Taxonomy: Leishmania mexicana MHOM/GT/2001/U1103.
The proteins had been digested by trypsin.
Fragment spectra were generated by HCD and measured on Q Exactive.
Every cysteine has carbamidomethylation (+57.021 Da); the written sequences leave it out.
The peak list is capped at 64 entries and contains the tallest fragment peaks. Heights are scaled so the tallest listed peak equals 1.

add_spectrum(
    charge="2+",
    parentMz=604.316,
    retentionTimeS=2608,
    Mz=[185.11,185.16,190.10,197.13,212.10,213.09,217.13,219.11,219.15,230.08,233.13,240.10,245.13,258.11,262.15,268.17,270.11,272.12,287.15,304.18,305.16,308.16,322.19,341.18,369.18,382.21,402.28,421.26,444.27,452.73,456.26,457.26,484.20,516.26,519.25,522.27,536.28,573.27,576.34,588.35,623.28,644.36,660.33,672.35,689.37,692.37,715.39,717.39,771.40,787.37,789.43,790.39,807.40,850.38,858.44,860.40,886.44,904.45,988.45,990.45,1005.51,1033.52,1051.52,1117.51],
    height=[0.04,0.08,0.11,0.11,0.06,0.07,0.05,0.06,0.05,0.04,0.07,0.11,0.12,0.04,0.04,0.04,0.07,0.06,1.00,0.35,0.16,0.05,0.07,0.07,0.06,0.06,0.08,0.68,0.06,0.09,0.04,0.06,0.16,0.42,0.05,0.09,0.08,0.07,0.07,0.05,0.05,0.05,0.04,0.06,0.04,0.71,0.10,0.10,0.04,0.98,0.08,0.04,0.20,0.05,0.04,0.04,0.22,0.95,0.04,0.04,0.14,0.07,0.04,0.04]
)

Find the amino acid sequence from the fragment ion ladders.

The 2+ precursor ion, m/z 604.316, has neutral mass 1206.617 Da.

y series, C-terminal residue first, counted from water plus a proton (19.018):
y2 322.19: +303.17 = a gap that fits F + R (order open)
y3 421.26: +99.07 = V
y4 536.28: +115.02 = D
y? 692.37: +156.09 = a gap that fits R, or G + V (order open)
y? 807.40: +115.03 = D
y? 904.45: +97.05 = P
Gap from the last y ion to MH+: 303.17 = a gap that fits F + R (order open)

The b series goes from the N-terminus, and its starting value is a proton (1.007):
b2 304.18: +303.17 = a gap that fits F + R (order open)
b4 516.26: +212.08 = a gap that fits D + P (order open)
b5 573.27: +57.01 = G
b6 672.35: +99.08 = V
b7 787.37: +115.02 = D
b8 886.44: +99.07 = V
b9 1033.52: +147.08 = F
From the last b ion to the whole peptide (MH+, less water): 156.09 = R

Putting the steps together: {303.17}PDGVDVFR. This is not a full sequence.

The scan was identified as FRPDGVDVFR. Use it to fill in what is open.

FR weighs 303.170, for the gap of 303.17.
Peptide mass: 1206.615 Da (calculated).

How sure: almost certain, 99%
Assignments:
b2-NH3: 287.15
b7: 787.37
y8: 904.45
y6: 692.37
y3: 421.26
b4: 516.26
b2: 304.18
b8: 886.44
y7: 807.40
y2-NH3: 305.16
int. PDGVD: 484.20
a9: 1005.51
y9-NH3++: 522.27
y8++: 452.73
y4: 536.28
b5: 573.27
y2: 322.19
int. PD: 213.09
b9: 1033.52
int. PDG: 270.11
b6: 672.35
int. DGV: 272.12
int. PDGV: 369.18
y4-NH3: 519.25
a6: 644.36
a8: 858.44